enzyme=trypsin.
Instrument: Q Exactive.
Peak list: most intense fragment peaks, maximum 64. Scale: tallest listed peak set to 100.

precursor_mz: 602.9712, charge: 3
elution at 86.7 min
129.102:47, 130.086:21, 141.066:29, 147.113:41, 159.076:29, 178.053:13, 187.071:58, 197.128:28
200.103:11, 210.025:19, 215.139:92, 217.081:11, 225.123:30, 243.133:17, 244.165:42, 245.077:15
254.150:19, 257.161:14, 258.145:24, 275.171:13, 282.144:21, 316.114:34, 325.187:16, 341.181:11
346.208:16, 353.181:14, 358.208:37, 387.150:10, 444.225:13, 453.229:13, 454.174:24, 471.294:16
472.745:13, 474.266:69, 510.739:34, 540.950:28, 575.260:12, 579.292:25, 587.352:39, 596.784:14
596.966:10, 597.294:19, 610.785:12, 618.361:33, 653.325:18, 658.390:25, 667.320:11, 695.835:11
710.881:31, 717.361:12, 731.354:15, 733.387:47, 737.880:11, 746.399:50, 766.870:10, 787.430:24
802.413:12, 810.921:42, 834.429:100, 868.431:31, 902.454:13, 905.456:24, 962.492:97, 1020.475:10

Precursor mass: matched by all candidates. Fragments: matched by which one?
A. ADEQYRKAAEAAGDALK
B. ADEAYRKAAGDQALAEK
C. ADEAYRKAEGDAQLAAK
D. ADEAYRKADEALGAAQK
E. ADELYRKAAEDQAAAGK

D fits best.

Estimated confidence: 99%
Assignments: 474.266 = y5, 187.071 = b2, 746.399 = y14++, 129.102 = y1-H2O, 810.921 = y15++, 147.113 = y1, 587.352 = y6, 316.114 = b3, 510.739 = b9++, 710.881 = y13++, 868.431 = y16++, 159.076 = a2, 540.950 = y15+++, 579.292 = y16+++, 658.390 = y7, 905.456 = b8, 787.430 = y8, 258.145 = y2-NH3, 130.086 = y1-NH3, 597.294 = precursor-NH3+++, 346.208 = y3, 245.077 = internal-DE, 731.354 = b14++, 257.161 = y2-H2O, 902.454 = y9, 453.229 = b8++, 275.171 = y2, 444.225 = b8-H2O++, 610.785 = b11++, 802.413 = y15-NH3++, 575.260 = b10++, 695.835 = b13++, 200.103 = internal-AQ, 737.880 = y14-NH3++, 217.081 = internal-DE-CO, 667.320 = b12++, 766.870 = b15++, 1020.475 = b9, 387.150 = b4, 596.966 = precursor-H2O+++